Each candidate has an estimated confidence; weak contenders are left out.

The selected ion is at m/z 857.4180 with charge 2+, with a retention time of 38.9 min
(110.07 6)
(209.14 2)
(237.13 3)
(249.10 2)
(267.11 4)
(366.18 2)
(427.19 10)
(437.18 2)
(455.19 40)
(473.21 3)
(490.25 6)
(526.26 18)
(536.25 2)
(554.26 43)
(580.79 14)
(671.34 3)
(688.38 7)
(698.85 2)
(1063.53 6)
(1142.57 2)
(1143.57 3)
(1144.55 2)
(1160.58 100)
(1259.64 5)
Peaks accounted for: 490.25: y4, 688.38: y6, 1063.53: y9, 1160.58: y10, 580.79: y10(2+), 1259.64: y11, 698.85: y12(2+), 455.19: b4, 554.26: b5, 1142.57: y10-H2O, 437.18: b4-H2O, 536.25: b5-H2O, 427.19: a4, 526.26: a5, 209.14: int(HV-CO), 237.13: int(HV), 249.10: int(EH-H2O), 267.11: int(EH), 366.18: int(EHV), 671.34: int(PPYDVV), 110.07: imm. H
Proposed peptide: STEHVPPYDVVPSMR
ID confidence: very likely
Could also be: none found
Modified residues: none; Chemical formula: C75H116N20O24S; Species: Homo sapiens; Residues the ladder does not order: S1-E3, P7-D9, P12-R15

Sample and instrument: The sample analysed here came from Homo sapiens. Digestion: trypsin. Fragment ions were generated by HCD.